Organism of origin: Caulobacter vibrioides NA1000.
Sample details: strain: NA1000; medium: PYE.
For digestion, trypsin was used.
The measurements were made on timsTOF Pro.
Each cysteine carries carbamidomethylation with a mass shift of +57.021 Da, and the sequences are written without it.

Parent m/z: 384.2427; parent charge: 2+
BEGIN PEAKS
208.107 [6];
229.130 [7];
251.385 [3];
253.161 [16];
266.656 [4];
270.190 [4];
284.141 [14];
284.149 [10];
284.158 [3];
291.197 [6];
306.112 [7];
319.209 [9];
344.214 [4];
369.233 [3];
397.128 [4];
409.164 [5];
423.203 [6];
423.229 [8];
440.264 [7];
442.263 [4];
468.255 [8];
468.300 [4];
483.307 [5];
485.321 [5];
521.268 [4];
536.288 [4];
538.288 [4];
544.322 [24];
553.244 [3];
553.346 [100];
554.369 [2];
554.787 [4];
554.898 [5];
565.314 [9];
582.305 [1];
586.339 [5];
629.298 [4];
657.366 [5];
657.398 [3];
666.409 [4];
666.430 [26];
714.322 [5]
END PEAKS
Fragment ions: y4 (440.264) | y5 +L (553.346) | y6 +I (666.430) | y2-NH3 (229.130) | y4-NH3 (423.229)
Top candidate: TILPPAR
Certainty: strong
Modified residues: none
Chemical formula: C35H62N10O9
Calculated mass: 766.4701 Da
Mass error: +0.9 ppm
Species: Caulobacter vibrioides
Order not fixed by the main ion series: P4-R7